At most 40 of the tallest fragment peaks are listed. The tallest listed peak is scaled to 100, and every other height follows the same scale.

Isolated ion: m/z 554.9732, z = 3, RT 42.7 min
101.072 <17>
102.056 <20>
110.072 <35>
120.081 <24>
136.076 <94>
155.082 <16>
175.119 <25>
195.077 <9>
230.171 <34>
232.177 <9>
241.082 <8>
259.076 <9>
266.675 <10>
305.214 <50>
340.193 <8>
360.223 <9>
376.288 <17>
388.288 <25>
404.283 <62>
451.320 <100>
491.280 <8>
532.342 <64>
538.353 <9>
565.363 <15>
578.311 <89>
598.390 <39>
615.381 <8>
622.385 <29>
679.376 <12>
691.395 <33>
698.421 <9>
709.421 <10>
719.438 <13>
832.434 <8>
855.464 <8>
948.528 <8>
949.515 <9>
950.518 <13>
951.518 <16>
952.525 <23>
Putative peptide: [TMTpro]-VQM[Oxidation]EEQFK[TMTpro], firm
PTMs: a TMTpro tag on the N-terminus, oxidation on M3 and a TMTpro tag on K8 | Mass error: +2.0 ppm | Intensity explained: 42% | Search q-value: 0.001 | Order not shown by the fragments: E4-Q6
Peak labels:
101.072 <17> immonium Q
102.056 <20> immonium E
110.072 <35> ?
120.081 <24> immonium F
136.076 <94> ?
155.082 <16> ?
175.119 <25> ?
195.077 <9> ?
230.171 <34> ?
232.177 <9> ?
241.082 <8> ?
259.076 <9> ?
266.675 <10> ?
305.214 <50> intact tag
340.193 <8> ?
360.223 <9> ?
376.288 <17> a1
388.288 <25> ?
404.283 <62> b1
451.320 <100> y1
491.280 <8> ?
532.342 <64> b2
538.353 <9> ?
565.363 <15> ?
578.311 <89> ?
598.390 <39> y2
615.381 <8> b3-CH4SO
622.385 <29> ?
679.376 <12> b3
691.395 <33> ?
698.421 <9> ?
709.421 <10> y3-NH3
719.438 <13> ?
832.434 <8> ?
855.464 <8> ?
948.528 <8> ?
949.515 <9> ?
950.518 <13> ?
951.518 <16> ?
952.525 <23> ?
Likely co-fragmented peptide: [TMTpro]-TGDIYSPGNK[TMTpro] [z=3] - 565.363 y2; 578.311 b3; 622.385 y3; 691.395 b4; 719.438 y4

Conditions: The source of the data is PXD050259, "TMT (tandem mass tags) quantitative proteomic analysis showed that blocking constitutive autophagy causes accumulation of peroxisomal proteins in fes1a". Biological source: Arabidopsis thaliana. Sample conditions: material: seedlings; medium: MS solid medium. The protease here was trypsin. The instrument in this experiment was Q Exactive HF; ions were fragmented by HCD.